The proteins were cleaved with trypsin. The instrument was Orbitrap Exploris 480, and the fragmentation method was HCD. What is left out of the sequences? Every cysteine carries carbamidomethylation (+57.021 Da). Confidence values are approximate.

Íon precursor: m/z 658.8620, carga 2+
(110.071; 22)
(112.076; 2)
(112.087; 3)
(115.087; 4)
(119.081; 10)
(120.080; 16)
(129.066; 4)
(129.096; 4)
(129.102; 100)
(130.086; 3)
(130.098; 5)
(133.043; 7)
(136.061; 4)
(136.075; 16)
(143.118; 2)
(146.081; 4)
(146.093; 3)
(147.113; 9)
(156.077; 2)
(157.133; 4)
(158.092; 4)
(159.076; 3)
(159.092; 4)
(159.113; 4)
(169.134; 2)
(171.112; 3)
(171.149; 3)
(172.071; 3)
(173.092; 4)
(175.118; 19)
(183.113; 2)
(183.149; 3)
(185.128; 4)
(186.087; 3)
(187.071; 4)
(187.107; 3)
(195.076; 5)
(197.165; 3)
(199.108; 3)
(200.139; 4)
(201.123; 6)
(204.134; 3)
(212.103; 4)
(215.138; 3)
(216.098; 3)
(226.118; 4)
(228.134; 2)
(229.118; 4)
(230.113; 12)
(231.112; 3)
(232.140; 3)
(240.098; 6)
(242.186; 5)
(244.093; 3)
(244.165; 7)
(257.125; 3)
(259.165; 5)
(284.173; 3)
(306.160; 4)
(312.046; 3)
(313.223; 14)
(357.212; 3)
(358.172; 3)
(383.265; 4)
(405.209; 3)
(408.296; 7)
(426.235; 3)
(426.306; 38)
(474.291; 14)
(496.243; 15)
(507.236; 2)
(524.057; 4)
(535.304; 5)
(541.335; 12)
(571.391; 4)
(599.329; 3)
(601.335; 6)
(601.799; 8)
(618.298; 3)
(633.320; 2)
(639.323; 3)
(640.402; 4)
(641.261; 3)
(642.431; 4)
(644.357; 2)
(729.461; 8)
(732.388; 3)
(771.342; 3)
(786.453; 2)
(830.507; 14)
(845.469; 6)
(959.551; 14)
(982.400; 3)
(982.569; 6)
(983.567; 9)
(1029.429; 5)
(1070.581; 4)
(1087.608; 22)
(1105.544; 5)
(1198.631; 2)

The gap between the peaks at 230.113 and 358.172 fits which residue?
Here the gap is 128.059, a match for glutamine (Q) with its residue mass of 128.059.

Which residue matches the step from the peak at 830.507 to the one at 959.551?
The gap amounts to 129.044; the matching residue is glutamate (E) at residue mass 129.043.

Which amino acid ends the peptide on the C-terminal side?
R (arginine).

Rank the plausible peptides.
1. TQQETSAALVLR (99%)

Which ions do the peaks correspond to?
imm R-NH3 at 112.087 | y1-NH3 at 158.092 | y1 at 175.118 | b2-H2O at 212.103 | b2 at 230.113 | b3 at 358.172 | y10-H2O++ at 535.304 | y5 at 571.391 | y11-H2O++ at 599.329 | y6 at 642.431 | y7 at 729.461 | y8 at 830.507 | y9 at 959.551 | y10-NH3 at 1070.581 | y10 at 1087.608 | y11-NH3 at 1198.631